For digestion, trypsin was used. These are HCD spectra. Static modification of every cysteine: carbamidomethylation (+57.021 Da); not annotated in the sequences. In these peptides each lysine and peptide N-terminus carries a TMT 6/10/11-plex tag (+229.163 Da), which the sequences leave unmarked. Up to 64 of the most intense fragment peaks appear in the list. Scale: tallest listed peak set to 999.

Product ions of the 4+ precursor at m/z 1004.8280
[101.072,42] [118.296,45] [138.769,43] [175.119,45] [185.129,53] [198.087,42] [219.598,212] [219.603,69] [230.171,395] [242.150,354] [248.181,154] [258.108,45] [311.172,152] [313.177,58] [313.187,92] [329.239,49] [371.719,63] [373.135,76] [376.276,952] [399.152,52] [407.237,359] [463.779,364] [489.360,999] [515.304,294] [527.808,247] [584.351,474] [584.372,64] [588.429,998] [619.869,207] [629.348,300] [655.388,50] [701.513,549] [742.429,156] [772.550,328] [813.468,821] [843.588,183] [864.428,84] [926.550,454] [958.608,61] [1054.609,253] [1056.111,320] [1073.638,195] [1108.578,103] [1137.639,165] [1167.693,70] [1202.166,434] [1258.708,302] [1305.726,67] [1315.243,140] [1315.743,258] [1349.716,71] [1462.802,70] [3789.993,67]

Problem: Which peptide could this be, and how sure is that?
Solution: VADNLAIQLAAVTEDKYEILQSVDDAAIVIK
Confidence: 99%
Close rivals: none close

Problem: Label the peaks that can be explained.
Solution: 376.276 y1, 489.360 y2, 588.429 y3, 701.513 y4, 772.550 y5, 843.588 y6, 958.608 y7, 1073.638 y8, 329.239 b1, 515.304 b3, 629.348 b4, 742.429 b5, 813.468 b6, 926.550 b7, 1054.609 b8, 1167.693 b9, 1056.111 b16(2+), 1137.639 b17(2+), 1202.166 b18(2+), 1258.708 b19(2+), 1315.243 b20(2+), 185.129 internal-LA, 242.150 internal-IQ, 258.108 internal-DAA, 313.187 internal-AIQ, 373.135 internal-DDAA, 101.072 imm. Q, 230.171 intact tag, 1315.743 b20(2+) iso1